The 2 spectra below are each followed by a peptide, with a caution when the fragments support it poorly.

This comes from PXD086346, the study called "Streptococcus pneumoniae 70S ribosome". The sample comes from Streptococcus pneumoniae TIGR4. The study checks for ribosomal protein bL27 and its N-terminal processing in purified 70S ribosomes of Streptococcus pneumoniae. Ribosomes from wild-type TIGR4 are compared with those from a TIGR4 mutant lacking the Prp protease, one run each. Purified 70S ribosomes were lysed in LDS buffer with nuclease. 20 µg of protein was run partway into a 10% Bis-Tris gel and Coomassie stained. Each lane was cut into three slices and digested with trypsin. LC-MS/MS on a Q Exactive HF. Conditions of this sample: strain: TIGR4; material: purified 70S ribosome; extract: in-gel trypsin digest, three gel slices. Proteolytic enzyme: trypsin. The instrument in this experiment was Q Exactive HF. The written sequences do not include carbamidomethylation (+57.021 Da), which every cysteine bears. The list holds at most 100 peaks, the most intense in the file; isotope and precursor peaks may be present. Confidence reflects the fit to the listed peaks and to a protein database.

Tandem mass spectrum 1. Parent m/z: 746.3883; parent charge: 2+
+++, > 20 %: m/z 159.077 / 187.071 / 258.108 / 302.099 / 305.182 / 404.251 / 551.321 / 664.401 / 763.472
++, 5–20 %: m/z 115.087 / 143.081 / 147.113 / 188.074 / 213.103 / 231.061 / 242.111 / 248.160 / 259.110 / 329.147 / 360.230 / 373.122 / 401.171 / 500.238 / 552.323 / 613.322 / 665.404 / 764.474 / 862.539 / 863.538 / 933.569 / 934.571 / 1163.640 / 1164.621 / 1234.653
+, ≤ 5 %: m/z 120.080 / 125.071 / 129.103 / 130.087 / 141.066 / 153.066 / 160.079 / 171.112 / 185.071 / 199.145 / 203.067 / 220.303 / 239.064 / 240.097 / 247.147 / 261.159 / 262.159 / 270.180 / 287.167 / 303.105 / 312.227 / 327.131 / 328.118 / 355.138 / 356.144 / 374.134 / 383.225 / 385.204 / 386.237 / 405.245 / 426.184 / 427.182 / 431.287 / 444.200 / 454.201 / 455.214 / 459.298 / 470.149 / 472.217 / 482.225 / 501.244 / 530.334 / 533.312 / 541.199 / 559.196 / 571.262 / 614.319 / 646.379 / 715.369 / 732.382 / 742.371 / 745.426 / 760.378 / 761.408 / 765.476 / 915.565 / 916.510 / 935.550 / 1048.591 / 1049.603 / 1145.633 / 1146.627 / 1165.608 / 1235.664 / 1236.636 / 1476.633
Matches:
1. DAAAN[+0.9840]DAVVLFVGTK, confident, 99%
Ions assigned: 115.09 [int. AA-CO]; 120.08 [imm. F]; 129.10 [y1-H2O]; 130.09 [y1-NH3]; 143.08 [int. AA]; 147.11 [y1]; 159.08 [a2]; 160.08 [a2 iso1]; 171.11 [int. AV]; 187.07 [b2]; 188.07 [b2 iso1]; 199.15 [int. VV]; 203.07 [int. N[+0.9840]D-CO]; 231.06 [int. N[+0.9840]D]; 240.10 [b3-H2O]; 248.16 [y2]; 258.11 [b3]; 259.11 [b3 iso1]; 261.16 [int. LF]; 270.18 [int. AVV]; 287.17 [y3-H2O]; 302.10 [int. AN[+0.9840]D]; 305.18 [y3]; 312.23 [int. VVL]; 329.15 [b4]; 360.23 [int. VLF]; 386.24 [y4-H2O]; 404.25 [y4]; 459.30 [int. VVLF]; 533.31 [y5-H2O]; 541.20 [b6-H2O]; 551.32 [y5]; 552.32 [y5 iso1]; 559.20 [b6]; 646.38 [y6-H2O]; 664.40 [y6]; 665.40 [y6 iso1]; 763.47 [y7]; 764.47 [y7 iso1]; 765.48 [y7 iso2]; 862.54 [y8]; 863.54 [y8 iso1]; 915.57 [y9-H2O]; 933.57 [y9]; 934.57 [y9 iso1]; 1048.59 [y10]; 1049.60 [y10 iso1]; 1145.63 [y11-H2O]; 1146.63 [y11-NH3]; 1163.64 [y11]; 1234.65 [y12]; 1235.66 [y12 iso1]

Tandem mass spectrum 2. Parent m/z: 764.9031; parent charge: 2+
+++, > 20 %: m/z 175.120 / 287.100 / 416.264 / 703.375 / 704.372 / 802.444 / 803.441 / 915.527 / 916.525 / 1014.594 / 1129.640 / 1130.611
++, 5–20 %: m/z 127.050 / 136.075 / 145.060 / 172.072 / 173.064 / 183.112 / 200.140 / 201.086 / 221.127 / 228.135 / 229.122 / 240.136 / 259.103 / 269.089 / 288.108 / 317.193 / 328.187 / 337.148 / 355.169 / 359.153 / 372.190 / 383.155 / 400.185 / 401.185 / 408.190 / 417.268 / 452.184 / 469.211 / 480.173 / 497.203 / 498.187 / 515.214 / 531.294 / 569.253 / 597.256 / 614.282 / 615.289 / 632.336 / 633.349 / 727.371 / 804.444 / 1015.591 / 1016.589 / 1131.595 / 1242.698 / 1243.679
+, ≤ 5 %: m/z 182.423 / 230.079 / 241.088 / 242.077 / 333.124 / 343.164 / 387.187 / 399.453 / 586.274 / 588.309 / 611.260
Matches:
1. NGN[+0.9840]LDVLVATDVAAR, leaning, 65%
2. N[+0.9840]GNLDVLVATDVAAR, doubtful, 35%
The doubt is over which residue is modified.
Ions assigned, assuming the first: 172.07 [b2]; 175.12 [y1]; 259.10 [a3]; 269.09 [b3-H2O]; 287.10 [b3]; 317.19 [y3]; 328.19 [int. LDV]; 372.19 [a4]; 383.16 [b4-NH3]; 387.19 [int. VATD]; 400.19 [b4]; 401.19 [b4 iso1]; 416.26 [y4]; 417.27 [y4 iso1]; 497.20 [b5-H2O]; 498.19 [b5-NH3]; 515.21 [b5]; 531.29 [y5]; 597.26 [b6-NH3]; 614.28 [b6]; 615.29 [b6 iso1]; 632.34 [y6]; 703.38 [y7]; 704.37 [y7 iso1]; 727.37 [b7]; 802.44 [y8]; 803.44 [y8 iso1]; 804.44 [y8 iso2]; 915.53 [y9]; 916.53 [y9 iso1]; 1014.59 [y10]; 1015.59 [y10 iso1]; 1016.59 [y10 iso2]; 1129.64 [y11]; 1242.70 [y12]